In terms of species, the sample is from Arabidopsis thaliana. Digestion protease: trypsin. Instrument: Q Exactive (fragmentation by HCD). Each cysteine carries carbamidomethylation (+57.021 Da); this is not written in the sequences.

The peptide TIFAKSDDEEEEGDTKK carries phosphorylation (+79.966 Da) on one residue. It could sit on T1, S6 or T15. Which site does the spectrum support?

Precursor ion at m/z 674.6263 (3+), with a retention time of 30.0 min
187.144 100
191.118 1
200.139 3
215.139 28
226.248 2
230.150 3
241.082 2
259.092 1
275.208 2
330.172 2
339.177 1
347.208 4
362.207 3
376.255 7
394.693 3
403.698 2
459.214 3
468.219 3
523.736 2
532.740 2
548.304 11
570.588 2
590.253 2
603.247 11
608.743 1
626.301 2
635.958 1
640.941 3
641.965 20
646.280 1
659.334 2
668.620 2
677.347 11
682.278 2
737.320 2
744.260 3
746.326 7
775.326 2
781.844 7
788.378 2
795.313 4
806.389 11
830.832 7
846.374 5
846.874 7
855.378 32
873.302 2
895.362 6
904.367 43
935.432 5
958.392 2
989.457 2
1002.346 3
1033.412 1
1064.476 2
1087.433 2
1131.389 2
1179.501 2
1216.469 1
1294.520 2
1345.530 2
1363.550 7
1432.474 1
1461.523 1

With the modification at S6, the peptide reads TIFAKS(ph)DDEEEEGDTKK. Checked against b(2) at 215.139, y(14) 2+ at 830.832 and y(15) 2+ at 904.367: S6 fits, no fit for T1. What is seen for y(5) at 548.304, y(6) at 677.347 and y(7) at 806.389 fits S6 and does not fit T15.

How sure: confident, 99%
Annotated peaks: 275.208 y(2); 376.255 y(3); 548.304 y(5); 677.347 y(6); 339.177 y(6) 2+; 806.389 y(7); 403.698 y(7) 2+; 935.432 y(8); 468.219 y(8) 2+; 1064.476 y(9); 532.740 y(9) 2+; 1179.501 y(10); 590.253 y(10) 2+; 1294.520 y(11); 1461.523 y(12); 795.313 y(13) 2+; 830.832 y(14) 2+; 904.367 y(15) 2+; 603.247 y(15) 3+; 640.941 y(16) 3+; 215.139 b(2); 362.207 b(3); 958.392 b(8); 1087.433 b(9); 1216.469 b(10); 608.743 b(10) 2+; 1345.530 b(11); 659.334 y(6)-H2O; 330.172 y(6)-H2O 2+; 788.378 y(7)-H2O; 394.693 y(7)-H2O 2+; 459.214 y(8)-H2O 2+; 523.736 y(9)-H2O 2+; 1363.550 y(12)-H3PO4; 682.278 y(12)-H3PO4 2+; 746.326 y(13)-H3PO4 2+; 781.844 y(14)-H3PO4 2+; 855.378 y(15)-H3PO4 2+; 895.362 y(15)-H2O 2+; 989.457 b(9)-H3PO4; 187.144 a(2); 641.965 prec-H3PO4 3+; 668.620 prec-H2O 3+; 200.139 internal AK; 230.150 internal TK; 241.082 internal EE-H2O; 259.092 internal EE; 347.208 internal FAK